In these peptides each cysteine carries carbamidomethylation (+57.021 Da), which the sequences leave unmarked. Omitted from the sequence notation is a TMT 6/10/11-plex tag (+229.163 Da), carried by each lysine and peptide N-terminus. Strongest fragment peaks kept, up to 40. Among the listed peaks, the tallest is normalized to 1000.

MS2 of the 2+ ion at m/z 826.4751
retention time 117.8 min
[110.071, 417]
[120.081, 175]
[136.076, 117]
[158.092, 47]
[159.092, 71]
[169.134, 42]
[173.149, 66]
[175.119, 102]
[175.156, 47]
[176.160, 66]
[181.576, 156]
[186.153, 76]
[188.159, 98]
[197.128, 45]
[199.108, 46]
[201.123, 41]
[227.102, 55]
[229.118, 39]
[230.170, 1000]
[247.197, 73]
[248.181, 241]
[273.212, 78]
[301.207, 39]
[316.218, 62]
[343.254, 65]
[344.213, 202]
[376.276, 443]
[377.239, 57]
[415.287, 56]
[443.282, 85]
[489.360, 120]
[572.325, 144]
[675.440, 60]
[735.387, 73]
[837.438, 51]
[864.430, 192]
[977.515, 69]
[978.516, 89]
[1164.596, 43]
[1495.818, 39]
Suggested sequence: NVEYEIWLK
Posterior probability: 99%
Modified residues: only the fixed ones; Formula: C73[13C]8H124N14[15N]2O20; Calculated monoisotopic mass: 1650.9387 Da; Error: -1.8 ppm; Explained intensity: 54%; Protein: OTU domain-containing protein 4 (Otud4, B2RRE7); Location: 256-264; Taxon: Mus musculus
Labelled peaks: 136.076 [imm. Y], 159.092 [imm. W], 230.170 [whole tag], 316.218 [a_1], 344.213 [b_1], 376.276 [y_1], 415.287 [a_2], 443.282 [b_2], 489.360 [y_2], 572.325 [b_3], 675.440 [y_3], 735.387 [b_4], 864.430 [b_5], 977.515 [b_6]

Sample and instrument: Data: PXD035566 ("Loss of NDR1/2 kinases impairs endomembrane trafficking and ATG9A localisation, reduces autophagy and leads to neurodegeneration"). The sample material stems from Mus musculus. Sample conditions: strain: C57BL/6J background; material: hippocampus; time: postnatal day 20; extract: total proteome (phospho-enrichment flow-through), high-pH reversed-phase fraction; tmt mix: 5 control and 5 Ndr1/2 double knockout hippocampi; fraction: high-pH fraction 4. Protein cleavage by trypsin. For these measurements the instrument was Orbitrap Eclipse and fragmentation was done by HCD.